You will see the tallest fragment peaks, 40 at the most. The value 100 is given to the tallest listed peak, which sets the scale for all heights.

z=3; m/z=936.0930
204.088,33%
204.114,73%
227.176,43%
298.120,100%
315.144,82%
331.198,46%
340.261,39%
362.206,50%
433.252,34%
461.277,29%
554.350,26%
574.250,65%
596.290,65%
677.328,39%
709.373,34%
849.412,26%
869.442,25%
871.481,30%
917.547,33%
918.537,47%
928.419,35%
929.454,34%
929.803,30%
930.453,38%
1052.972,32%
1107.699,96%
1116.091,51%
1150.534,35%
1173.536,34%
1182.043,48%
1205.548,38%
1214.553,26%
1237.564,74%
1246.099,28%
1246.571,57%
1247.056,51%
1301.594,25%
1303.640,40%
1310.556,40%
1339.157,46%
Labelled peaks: 677.33 is y5 | 928.42 is y7 | 1182.04 is y20++ | 315.14 is b2 | 1173.54 is y20-NH3++ | 1237.56 is y21-NH3++ | 1301.59 is y22-NH3++ | 298.12 is b2-NH3
Candidate: WQQGTTFTC[Carbamidomethyl]AVM[Oxidation]HEALHNHYTEK as its M+1 isotope
ID confidence: 0.50
Other candidates: WQQ[Deamidated]GTTFTC[Carbamidomethyl]AVM[Oxidation]HEALHNHYTEK, probability 0.05

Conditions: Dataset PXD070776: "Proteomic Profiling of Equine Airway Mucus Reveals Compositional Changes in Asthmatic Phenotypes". The sample originates from Equus caballus. Recorded for this sample: material: airway mucus from bronchoalveolar lavage fluid; extract: Alcian Blue precipitated mucus pellet, FASP tryptic digest. Proteins were proteolysed with trypsin. The instrument was Q Exactive HF, and the fragmentation method was HCD.